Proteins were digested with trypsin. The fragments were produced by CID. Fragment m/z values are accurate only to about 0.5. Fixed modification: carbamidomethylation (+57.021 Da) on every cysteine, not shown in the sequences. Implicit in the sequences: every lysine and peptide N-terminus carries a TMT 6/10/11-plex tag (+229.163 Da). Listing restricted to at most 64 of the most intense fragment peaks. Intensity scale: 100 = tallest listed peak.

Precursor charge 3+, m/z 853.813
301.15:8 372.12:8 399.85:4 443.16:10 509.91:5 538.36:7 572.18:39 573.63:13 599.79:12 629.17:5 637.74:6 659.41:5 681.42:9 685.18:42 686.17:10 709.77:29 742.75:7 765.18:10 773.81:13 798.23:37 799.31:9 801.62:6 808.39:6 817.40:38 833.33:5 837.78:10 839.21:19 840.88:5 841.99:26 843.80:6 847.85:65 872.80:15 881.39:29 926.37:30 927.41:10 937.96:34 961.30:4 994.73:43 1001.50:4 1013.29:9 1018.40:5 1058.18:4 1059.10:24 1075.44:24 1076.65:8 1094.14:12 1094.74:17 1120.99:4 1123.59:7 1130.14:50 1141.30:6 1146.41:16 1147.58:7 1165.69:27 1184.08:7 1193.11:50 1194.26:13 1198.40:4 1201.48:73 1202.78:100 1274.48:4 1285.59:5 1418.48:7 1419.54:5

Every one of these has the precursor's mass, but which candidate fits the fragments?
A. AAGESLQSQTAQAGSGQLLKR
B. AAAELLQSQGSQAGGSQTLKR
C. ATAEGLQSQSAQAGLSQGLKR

(B)
A count of matched b and y ions gives 8 for A, 32 for B and 5 for C.

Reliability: confident, 99%
Assignments: 301.15 = b1; 372.12 = b2; 443.16 = b3; 538.36 = y8²⁺; 572.18 = b4; 573.63 = y9²⁺; 599.79 = b10²⁺; 637.74 = y10²⁺; 681.42 = y11²⁺; 685.18 = b5; 686.17 = b5 13C; 709.77 = y12²⁺; 742.75 = b13²⁺; 773.81 = y13²⁺; 798.23 = b6; 799.31 = b6 13C; 808.39 = y14-H2O²⁺; 817.40 = y14²⁺; 843.80 = b16²⁺; 847.85 = precursor-H2O³⁺; 872.80 = y15-NH3²⁺ or y15-H2O²⁺; 881.39 = y15²⁺; 926.37 = b7; 927.41 = b7 13C; 937.96 = y16²⁺; 961.30 = y6; 994.73 = y17²⁺; 1001.50 = y7-NH3; 1013.29 = b8; 1018.40 = y7; 1059.10 = y18²⁺; 1075.44 = y8; 1094.74 = y19²⁺; 1120.99 = y20-H2O²⁺; 1130.14 = y20²⁺; 1146.41 = y9; 1147.58 = y9 13C; 1184.08 = b20-H2O²⁺; 1193.11 = b20²⁺; 1198.40 = b10; 1274.48 = y10; 1285.59 = b11; 1418.48 = y12; 1419.54 = y12 13C